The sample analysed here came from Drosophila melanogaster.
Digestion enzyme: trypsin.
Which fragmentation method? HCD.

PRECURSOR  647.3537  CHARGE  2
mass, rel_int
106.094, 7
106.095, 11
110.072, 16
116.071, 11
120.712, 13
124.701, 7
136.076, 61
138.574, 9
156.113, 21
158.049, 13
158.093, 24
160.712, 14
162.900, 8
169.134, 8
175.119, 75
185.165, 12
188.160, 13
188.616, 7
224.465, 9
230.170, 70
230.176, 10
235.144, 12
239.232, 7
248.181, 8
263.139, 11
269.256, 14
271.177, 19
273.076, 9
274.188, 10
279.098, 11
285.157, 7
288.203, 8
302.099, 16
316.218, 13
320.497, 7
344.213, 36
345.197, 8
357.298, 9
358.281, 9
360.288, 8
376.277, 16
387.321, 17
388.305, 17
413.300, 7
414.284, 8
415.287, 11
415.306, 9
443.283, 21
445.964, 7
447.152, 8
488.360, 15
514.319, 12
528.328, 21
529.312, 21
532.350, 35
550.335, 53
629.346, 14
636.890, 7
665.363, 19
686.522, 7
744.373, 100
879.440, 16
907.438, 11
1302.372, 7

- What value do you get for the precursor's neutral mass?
  The value is 1292.693 Da, the product of (m/z − 1.00728) and 2.

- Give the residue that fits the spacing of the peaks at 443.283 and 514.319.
  A residue mass of 71.037, that of alanine (A), matches the observed gap of 71.036.

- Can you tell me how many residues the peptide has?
  The peptide is 9 residues long.

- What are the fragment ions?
  immonium Y = 136.076, y1-NH3+ = 158.093, y1+ = 175.119, cleaved tag = 230.170, int YV-CO = 235.144, int YV = 263.139, y2-NH3+ = 271.177, int DY = 279.098, y2+ = 288.203, int ADD = 302.099, a1+ = 316.218, b1+ = 344.213, a2+ = 415.287, b2+ = 443.283, b3+ = 514.319, y4+ = 550.335, b4+ = 629.346, y5+ = 665.363, b5+ = 744.373, a6+ = 879.440, b6+ = 907.438

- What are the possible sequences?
  [+229.1629]-NVADDYVIR
How sure: confident, 99%

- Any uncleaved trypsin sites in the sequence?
  Missed sites: 0.

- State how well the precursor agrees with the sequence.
  The theoretical m/z is 647.3537, which gives an error of +0.1 ppm.

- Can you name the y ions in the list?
  y1, y2, y4 and y5.